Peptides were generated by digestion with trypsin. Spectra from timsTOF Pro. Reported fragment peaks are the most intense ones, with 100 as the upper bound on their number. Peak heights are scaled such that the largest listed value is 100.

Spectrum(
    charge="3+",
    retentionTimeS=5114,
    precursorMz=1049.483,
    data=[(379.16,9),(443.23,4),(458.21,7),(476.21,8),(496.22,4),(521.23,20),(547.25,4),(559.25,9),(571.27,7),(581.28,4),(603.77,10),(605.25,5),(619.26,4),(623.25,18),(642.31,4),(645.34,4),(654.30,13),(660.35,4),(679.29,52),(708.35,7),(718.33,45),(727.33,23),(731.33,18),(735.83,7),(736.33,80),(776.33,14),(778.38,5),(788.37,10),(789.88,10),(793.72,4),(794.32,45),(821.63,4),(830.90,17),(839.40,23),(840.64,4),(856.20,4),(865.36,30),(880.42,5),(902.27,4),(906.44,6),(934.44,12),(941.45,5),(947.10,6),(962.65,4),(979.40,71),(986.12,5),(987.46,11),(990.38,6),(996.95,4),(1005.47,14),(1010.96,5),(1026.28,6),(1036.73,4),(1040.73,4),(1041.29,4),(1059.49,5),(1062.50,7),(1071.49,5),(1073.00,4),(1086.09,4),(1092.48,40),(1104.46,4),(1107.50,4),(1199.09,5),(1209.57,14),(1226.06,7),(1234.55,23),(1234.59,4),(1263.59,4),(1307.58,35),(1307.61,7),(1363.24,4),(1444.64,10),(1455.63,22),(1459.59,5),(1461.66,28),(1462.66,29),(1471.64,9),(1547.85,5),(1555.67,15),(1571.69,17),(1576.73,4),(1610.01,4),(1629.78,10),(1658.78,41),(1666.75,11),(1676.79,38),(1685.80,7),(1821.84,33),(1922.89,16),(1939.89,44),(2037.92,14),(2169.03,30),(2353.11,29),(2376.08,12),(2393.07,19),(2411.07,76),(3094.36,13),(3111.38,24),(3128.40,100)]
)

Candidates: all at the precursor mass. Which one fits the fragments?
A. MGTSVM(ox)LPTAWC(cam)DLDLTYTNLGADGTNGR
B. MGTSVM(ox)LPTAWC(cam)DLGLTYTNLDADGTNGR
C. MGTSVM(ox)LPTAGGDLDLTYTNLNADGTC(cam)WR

C
Matched b and y ions by option: 7 for A, 7 for B and 23 for C.

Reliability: 0.98
Annotation: 379.16 int YTN, 443.23 int TNLN, 458.21 b5-H2O, 476.21 b5, 521.23 y3, 603.77 y10 2+, 605.25 b6-H2O, 623.25 b6, 654.30 y11 2+, 679.29 y5, 718.33 b7-H2O, 735.83 y12 2+, 736.33 b7, 794.32 y6, 865.36 y7, 906.44 a9, 934.44 b9, 979.40 y8, 987.46 b10-H2O, 1005.47 b10, 1062.50 b11, 1071.49 y19 2+, 1092.48 y9, 1234.55 b13, 1307.58 y11, 1444.64 b15-H2O, 1462.66 b15, 1571.69 y13, 1658.78 b17-H2O, 1666.75 y14-H2O, 1676.79 b17, 1821.84 b18-H2O, 1922.89 b19-H2O, 2037.92 b20-NH3, 2353.11 b23, 2393.07 y22-H2O, 2411.07 y22